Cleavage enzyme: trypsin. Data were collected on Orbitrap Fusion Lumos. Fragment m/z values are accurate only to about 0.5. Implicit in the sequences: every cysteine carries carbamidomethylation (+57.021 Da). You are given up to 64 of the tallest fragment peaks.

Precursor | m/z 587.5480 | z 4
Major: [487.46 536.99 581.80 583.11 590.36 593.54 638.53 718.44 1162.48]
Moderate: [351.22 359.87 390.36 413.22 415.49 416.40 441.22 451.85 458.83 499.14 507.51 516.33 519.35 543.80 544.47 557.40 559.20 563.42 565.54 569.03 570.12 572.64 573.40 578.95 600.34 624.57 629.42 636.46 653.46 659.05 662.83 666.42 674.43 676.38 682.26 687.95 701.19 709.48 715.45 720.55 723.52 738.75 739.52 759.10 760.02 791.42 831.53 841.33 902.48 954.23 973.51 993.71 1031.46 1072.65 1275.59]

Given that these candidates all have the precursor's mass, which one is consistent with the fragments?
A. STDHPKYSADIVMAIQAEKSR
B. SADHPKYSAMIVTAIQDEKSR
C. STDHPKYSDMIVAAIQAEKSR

Best fit: C

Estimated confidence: very high
Fragment ions: 359.87 = y6++, 390.36 = y3, 413.22 = a4, 415.49 = b7++, 416.40 = y7++, 441.22 = b4, 451.85 = y8++, 487.46 = y9++, 516.33 = b9++, 519.35 = y4, 536.99 = y10++, 581.80 = b10++, 583.11 = prec-H2O++++, 590.36 = y5, 593.54 = y11++, 629.42 = b11-H2O++, 636.46 = y17+++, 638.53 = b11++, 659.05 = y12++, 666.42 = b6, 682.26 = y18+++, 687.95 = b12++, 718.44 = y6, 720.55 = y19+++, 723.52 = b13++, 759.10 = b14++, 831.53 = y7, 841.33 = y15++, 902.48 = y8, 954.23 = y17++, 973.51 = y9, 1031.46 = b9, 1072.65 = y10, 1162.48 = b10, 1275.59 = b11